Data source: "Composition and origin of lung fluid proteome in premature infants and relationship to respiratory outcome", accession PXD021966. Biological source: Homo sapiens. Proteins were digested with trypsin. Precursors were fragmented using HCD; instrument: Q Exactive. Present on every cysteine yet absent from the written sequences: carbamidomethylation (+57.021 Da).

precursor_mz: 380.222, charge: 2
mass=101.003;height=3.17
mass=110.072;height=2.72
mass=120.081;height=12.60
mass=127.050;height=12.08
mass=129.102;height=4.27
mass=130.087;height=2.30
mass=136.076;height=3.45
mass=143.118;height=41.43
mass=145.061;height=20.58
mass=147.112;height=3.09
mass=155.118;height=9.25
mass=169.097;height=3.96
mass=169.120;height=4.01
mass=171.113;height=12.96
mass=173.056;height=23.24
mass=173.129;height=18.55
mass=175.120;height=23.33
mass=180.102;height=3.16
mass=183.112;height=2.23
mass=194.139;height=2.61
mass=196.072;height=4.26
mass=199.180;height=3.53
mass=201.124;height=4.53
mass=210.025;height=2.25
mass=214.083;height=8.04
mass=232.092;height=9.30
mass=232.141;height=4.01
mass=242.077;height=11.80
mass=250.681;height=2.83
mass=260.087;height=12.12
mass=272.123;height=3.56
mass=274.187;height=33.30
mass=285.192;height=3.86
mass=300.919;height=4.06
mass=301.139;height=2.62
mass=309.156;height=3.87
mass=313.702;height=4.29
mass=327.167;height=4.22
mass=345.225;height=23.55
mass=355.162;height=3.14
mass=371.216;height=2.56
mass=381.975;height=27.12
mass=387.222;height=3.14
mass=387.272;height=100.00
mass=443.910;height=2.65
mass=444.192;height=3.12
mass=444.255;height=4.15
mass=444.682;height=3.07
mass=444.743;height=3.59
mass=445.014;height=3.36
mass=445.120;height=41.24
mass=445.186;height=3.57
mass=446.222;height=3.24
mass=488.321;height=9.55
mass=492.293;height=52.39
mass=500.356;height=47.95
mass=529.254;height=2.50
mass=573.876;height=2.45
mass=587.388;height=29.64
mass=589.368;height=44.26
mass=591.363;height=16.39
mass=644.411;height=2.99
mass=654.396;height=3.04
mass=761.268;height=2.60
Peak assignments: y1 +R at 175.120; y2 +V at 274.187; y3 +L at 387.272; y4 +L at 500.356; y4++ at 250.681; y5 +S at 587.388; y6 +G at 644.411; b2 +DG at 173.056; b3 +S at 260.087; y5-H2O++ at 285.192; y6-H2O++ at 313.702; b3-H2O at 242.077; b4-H2O at 355.162; a2 at 145.061; a3 at 232.092; p-H2O++ at 371.216; SL-CO internal at 173.129; SL-H2O internal at 183.112; SL internal at 201.124
Suggested sequence: DGSLLVR
Est. probability: 99%
Runners-up: nothing close
Modifications: none; Molecular formula: C32H58N10O11; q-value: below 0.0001; Species: Homo sapiens; Order not shown by the fragments: none